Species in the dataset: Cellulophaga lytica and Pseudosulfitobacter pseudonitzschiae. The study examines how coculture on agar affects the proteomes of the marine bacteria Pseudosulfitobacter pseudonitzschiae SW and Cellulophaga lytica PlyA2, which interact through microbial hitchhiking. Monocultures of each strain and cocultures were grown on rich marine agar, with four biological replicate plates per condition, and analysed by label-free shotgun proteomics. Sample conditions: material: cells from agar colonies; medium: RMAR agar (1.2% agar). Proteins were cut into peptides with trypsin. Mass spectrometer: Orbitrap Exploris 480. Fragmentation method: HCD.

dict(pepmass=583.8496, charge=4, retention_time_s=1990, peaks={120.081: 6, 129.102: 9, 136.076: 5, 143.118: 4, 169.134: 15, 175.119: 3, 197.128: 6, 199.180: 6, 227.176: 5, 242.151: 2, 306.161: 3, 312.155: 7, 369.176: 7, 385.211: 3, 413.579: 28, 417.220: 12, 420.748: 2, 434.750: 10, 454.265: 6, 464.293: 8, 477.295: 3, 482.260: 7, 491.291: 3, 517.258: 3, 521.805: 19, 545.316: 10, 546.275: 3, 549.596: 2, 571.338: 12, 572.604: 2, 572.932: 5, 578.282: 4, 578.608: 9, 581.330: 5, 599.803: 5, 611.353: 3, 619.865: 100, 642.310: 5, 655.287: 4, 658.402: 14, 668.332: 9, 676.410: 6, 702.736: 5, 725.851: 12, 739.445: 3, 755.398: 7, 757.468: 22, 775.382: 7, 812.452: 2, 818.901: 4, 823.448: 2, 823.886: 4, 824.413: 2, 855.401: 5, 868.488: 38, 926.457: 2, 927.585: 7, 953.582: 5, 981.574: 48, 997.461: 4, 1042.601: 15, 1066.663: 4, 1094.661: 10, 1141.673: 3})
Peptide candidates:
- LLIRNEELIPVDGIVLKGNAR (confidence 0.99)
Molecular formula: C104H182N30O30
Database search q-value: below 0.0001
Neutral mass: 2331.369 Da
Peak annotations: y12²⁺ (619.87), b8 (981.57), b7 (868.49), y12³⁺ (413.58), y7 (757.47), y10²⁺ (521.81), y10 (1042.60), internal PV-CO (169.13), y6 (658.40), y11²⁺ (571.34), y4 (417.22), y5 (545.32), b9 (1094.66), b7²⁺ (434.75), y9²⁺ (464.29), internal PVD (312.16), internal PVDG (369.18), y9 (927.59), internal PVDGI (482.26), a2 (199.18), internal PV (197.13), y13²⁺ (676.41), y19³⁺ (702.74), b2 (227.18), a8 (953.58), internal PVDGIV (581.33), a9 (1066.66), y12-NH3²⁺ (611.35), y1 (175.12), y11 (1141.67), b8²⁺ (491.29), internal VDGI (385.21), b6 (739.45)